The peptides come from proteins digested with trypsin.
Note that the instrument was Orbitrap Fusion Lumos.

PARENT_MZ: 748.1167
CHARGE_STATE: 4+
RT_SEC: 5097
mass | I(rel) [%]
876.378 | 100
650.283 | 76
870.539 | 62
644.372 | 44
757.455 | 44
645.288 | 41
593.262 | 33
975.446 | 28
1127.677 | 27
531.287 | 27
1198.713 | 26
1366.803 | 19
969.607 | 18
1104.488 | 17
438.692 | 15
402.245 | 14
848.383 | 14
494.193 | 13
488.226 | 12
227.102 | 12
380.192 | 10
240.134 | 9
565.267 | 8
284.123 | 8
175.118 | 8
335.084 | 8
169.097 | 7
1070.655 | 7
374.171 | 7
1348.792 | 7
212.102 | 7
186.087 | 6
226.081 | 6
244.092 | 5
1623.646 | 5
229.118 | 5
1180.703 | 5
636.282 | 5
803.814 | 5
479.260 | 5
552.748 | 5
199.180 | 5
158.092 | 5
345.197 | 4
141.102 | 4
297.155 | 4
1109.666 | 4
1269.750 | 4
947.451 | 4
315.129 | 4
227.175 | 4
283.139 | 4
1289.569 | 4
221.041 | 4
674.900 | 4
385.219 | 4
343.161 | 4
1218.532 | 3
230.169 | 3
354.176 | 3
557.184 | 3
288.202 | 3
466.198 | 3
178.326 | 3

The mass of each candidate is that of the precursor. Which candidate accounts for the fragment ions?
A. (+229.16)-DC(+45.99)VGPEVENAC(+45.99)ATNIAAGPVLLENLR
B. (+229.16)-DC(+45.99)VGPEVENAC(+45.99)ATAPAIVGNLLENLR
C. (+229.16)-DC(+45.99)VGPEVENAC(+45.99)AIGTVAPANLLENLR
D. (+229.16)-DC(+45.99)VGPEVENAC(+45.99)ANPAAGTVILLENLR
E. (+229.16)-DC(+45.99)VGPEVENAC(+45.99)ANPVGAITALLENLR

D; (+229.16)-DC(+45.99)VGPEVENAC(+45.99)ANPAAGTVILLENLR.

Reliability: 99%
Annotated peaks:
  876.378 b6
  650.283 b4
  870.539 y7
  644.372 y5
  757.455 y6
  593.262 b3
  975.446 b7
  1127.677 y10
  531.287 y4
  1198.713 y11
  1366.803 y13
  969.607 y8
  1104.488 b8
  402.245 y3
  848.383 a6
  494.193 b2
  227.102 internal-PE
  240.134 internal-PAA
  565.267 a3
  284.123 internal-GPE
  175.118 y1
  335.084 internal-NAC(+45.99)
  169.097 internal-PA
  1070.655 y9
  1348.792 y13-H2O
  212.102 internal-NP
  186.087 internal-NA
  226.081 internal-EN-H2O
  244.092 internal-EN
  1623.646 b13
  229.118 internal-EV
  1180.703 y11-H2O
  199.180 internal-IL-CO
  158.092 y1-NH3
  345.197 b1
  141.102 internal-PA-CO
  297.155 internal-PAAG
  1109.666 y10-H2O
  1269.750 y12
  947.451 a7
  315.129 internal-ENA
  227.175 internal-IL
  283.139 internal-ANP
  1289.569 b10
  221.041 internal-AC(+45.99)
  674.900 y13-H2O 2+
  385.219 y3-NH3
  343.161 internal-VEN
  1218.532 b9
  230.169 cleaved tag
  354.176 internal-ANPA
  288.202 y2
  466.198 a2